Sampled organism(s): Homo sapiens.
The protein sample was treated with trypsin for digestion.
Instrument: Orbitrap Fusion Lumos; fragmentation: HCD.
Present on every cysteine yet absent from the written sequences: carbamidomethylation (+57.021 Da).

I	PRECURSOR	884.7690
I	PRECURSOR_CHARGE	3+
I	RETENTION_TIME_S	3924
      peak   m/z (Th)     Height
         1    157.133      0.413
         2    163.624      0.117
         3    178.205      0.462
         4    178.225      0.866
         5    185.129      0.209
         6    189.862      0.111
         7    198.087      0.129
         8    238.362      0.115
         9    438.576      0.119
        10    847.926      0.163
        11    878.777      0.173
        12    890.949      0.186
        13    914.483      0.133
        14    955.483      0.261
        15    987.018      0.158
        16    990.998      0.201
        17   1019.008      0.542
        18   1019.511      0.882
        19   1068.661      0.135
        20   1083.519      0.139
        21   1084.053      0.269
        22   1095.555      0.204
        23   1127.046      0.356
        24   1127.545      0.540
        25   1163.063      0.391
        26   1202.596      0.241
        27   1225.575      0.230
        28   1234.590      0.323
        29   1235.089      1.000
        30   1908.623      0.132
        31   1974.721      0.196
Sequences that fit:
1. AIGSASEGAQSSLQEVYHK[GG]SM[Oxidation]TLK (35%)
2. AIGSASEGAQSSLQEVYHKSM[Oxidation]TLK[GG] (25%)
Neutral mass: 2651.285 Da
Peak labels, assuming the first:
157.133,a2
185.129,b2
890.949,y14^2+
1019.008,y17^2+
1019.511,y17^2+ isotope
1083.519,y18^2+
1127.046,y19^2+
1127.545,y19^2+ isotope
1202.596,y22-64^2+
1225.575,y22-18^2+
1234.590,y22^2+